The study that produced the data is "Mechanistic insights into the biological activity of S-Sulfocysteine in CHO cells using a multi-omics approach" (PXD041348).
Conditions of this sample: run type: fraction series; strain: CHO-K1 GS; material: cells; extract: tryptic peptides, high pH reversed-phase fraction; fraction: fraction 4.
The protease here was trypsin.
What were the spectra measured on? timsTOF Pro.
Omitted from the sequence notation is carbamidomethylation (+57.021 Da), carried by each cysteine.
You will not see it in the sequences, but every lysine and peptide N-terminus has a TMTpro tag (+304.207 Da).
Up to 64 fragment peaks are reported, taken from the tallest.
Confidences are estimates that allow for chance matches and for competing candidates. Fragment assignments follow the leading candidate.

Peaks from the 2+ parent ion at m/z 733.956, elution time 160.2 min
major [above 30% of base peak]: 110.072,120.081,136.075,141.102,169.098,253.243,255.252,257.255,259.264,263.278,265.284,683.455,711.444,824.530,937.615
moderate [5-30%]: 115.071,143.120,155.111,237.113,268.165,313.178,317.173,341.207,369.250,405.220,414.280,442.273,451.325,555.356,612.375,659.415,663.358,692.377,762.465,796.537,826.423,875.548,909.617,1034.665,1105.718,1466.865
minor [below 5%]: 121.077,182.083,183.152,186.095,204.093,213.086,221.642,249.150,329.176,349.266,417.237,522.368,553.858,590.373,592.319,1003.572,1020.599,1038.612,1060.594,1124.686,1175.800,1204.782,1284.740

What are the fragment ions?
b1 +H (442.273); b2 +L (555.356); b3 +G (612.375); b4 +V (711.444); b5 +I (824.530); b6 +L (937.615); b7 +P (1034.665); b9 +AV (1204.782); a1 (414.280); a4 (683.455); a5 (796.537); a6 (909.617); PAV internal (268.165); imm(H) (110.072)

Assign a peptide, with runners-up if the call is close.
HLGVILPAVML (almost certain)

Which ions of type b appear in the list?
b1, b2, b3, b4, b5, b6, b7 and b9.

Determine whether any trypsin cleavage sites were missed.
Count: 0.